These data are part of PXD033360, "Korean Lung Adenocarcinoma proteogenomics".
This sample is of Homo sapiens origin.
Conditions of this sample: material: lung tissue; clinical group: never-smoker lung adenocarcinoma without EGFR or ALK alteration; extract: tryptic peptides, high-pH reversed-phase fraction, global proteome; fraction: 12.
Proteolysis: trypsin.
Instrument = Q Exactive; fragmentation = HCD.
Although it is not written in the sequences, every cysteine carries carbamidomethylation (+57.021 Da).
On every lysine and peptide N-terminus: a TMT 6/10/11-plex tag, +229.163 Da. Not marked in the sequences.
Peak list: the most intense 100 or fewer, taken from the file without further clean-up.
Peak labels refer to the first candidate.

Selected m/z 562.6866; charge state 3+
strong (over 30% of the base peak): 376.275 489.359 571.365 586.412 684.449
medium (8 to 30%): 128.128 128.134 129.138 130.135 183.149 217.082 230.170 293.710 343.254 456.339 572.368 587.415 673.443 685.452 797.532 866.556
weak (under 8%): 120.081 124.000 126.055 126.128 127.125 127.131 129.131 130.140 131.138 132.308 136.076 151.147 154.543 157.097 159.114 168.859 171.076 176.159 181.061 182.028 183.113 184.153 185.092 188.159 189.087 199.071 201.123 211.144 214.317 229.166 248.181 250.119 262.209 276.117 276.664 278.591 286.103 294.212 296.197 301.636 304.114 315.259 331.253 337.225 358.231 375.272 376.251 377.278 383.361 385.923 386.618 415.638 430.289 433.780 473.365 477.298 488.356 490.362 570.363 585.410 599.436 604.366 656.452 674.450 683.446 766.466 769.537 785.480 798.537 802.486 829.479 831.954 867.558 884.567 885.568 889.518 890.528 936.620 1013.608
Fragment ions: [(376.275, "y1"), (489.359, "y2"), (586.412, "y3"), (293.710, "y3 2+"), (673.443, "y4"), (337.225, "y4 2+"), (802.486, "y5"), (889.518, "y6"), (343.254, "b1"), (456.339, "b2"), (571.365, "b3"), (684.449, "b4"), (797.532, "b5"), (884.567, "b6"), (1013.608, "b7"), (866.556, "b6-H2O"), (315.259, "a1"), (656.452, "a4"), (769.537, "a5"), (157.097, "int(SP-CO)"), (183.113, "int(IS-H2O)"), (183.149, "int(PI-CO)"), (185.092, "int(SP)"), (189.087, "int(SE-CO)"), (199.071, "int(SE-H2O)"), (201.123, "int(IS)"), (211.144, "int(PI)"), (217.082, "int(SE)"), (286.103, "int(SES-H2O)"), (304.114, "int(SES)"), (230.170, "tag ion"), (126.128, "tag reporter"), (127.125, "tag reporter"), (127.131, "tag reporter"), (128.128, "tag reporter"), (128.134, "tag reporter"), (129.131, "tag reporter"), (129.138, "tag reporter"), (130.135, "tag reporter"), (130.140, "tag reporter"), (131.138, "tag reporter"), (184.153, "int(PI-CO) 13C"), (294.212, "y3 2+ 13C"), (377.278, "y1 13C"), (490.362, "y2 13C"), (572.368, "b3 13C"), (587.415, "y3 13C"), (674.450, "y4 13C"), (685.452, "b4 13C"), (798.537, "b5 13C"), (867.558, "b6-H2O 13C"), (885.568, "b6 13C"), (890.528, "y6 13C")]
Candidate sequences:
- ILDLISESPIK (confidence 99%)
Mods: only the fixed ones
Elemental formula: C72[13C]8H138N14[15N]2O22
Mass error: -0.1 ppm
Matched intensity: 91%
Cleavages seen: 10 of 10
Species: Homo sapiens
Stretches of unproven order: none